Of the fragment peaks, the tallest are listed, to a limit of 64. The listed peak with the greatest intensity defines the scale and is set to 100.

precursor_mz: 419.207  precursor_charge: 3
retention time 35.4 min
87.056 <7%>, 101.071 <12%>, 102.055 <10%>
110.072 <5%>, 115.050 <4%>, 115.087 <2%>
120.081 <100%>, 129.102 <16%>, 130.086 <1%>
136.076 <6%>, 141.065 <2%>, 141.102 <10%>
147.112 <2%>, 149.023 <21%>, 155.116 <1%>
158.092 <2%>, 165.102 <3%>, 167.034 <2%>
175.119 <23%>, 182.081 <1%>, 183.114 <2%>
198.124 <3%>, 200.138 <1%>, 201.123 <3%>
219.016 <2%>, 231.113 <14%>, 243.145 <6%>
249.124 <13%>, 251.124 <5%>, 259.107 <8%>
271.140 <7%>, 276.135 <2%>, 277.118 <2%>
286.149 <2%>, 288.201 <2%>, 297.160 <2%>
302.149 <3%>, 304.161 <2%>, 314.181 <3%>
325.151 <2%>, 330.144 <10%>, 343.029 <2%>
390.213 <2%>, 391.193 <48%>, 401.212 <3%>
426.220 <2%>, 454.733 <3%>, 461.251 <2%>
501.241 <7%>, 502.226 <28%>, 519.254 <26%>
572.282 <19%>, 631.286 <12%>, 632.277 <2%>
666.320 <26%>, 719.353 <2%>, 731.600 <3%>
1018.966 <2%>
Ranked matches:
  EFAK(gg)FQSER: 0.99
Mods: a diglycine remnant of ubiquitin on K4
Calculated monoisotopic mass: 1254.5993 Da
Intensity explained: 70%
Backbone bonds with an ion: 7 of 8
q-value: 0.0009
Protein: Integrin beta-5 (Itgb5, O70309)
Organism: Mus musculus
Measured neutral mass: 1254.599 Da
Peaks accounted for:
* 120.081 = Imm-F
* 391.193 = y3
* 502.226 = y4-NH3
* 666.320 = y5
* 519.254 = y4
* 175.119 = y1
* 572.282 = b4-H2O
* 249.124 = a2
* 101.071 = Imm-Q
* 102.055 = a1
* 330.144 = b3-H2O
* 259.107 = b2-H2O
* 501.241 = y4-H2O
* 251.124 = y4-H2O++
* 314.181 = int. AK(gg)
* 454.733 = y6++
* 461.251 = int. FAK(gg)
* 276.135 = int. FQ
* 304.161 = y2
* 158.092 = y1-NH3
* 277.118 = b2
* 719.353 = b5-H2O
* 390.213 = int. K(gg)F
* 325.151 = y5-NH3++
* 286.149 = y2-H2O

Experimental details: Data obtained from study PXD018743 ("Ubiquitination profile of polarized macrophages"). In terms of species, the sample is from Mus musculus. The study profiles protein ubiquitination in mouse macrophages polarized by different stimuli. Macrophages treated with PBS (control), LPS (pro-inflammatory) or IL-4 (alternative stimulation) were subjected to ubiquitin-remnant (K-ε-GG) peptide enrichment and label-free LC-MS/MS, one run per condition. Sample conditions: material: macrophages; treatment: interleukin-4; extract: K-ε-GG ubiquitin remnant peptide enrichment. The protease used was trypsin. Fragmentation was carried out by HCD, with Q Exactive as the instrument.